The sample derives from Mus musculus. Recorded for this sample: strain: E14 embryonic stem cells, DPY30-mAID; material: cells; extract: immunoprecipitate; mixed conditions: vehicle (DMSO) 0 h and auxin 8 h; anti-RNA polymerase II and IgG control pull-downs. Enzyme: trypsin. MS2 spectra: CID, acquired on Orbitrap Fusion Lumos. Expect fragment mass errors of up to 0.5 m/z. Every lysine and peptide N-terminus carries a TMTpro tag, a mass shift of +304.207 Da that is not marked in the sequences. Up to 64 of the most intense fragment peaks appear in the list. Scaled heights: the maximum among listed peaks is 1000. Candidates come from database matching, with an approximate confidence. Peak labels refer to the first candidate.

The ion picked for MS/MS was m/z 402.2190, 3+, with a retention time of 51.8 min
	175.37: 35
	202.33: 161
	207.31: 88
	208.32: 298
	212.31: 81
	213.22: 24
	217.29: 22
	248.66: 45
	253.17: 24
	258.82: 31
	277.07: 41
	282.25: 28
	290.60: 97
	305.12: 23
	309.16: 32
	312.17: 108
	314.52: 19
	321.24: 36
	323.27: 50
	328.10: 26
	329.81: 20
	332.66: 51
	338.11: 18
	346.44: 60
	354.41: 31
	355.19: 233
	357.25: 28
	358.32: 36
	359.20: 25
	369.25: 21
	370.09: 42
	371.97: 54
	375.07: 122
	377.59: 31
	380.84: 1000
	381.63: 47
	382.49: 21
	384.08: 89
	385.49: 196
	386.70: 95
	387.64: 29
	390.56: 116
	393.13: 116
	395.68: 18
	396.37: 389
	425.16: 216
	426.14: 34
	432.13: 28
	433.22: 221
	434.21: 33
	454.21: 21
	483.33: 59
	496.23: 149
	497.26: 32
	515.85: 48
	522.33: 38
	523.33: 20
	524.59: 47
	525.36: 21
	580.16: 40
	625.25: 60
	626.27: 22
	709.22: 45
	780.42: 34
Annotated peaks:
* 396.37 = parent-H2O^3+
* 355.19 = b3^2+
* 433.22 = b1
* 425.16 = y3
* 496.23 = y4
* 390.56 = b4^2+
* 312.17 = y2
* 290.60 = b2^2+
* 625.25 = y5
* 515.85 = b6^2+
* 248.66 = y4^2+
* 709.22 = b3
* 580.16 = b2
* 780.42 = b4
* 426.14 = y3 isotope
* 434.21 = b1 isotope
* 497.26 = y4 isotope
* 626.27 = y5 isotope
Possible sequences:
1) QM[Oxidation]EALHR (99%)
Precursor mass error: -0.3 ppm
Intensity explained: 36%
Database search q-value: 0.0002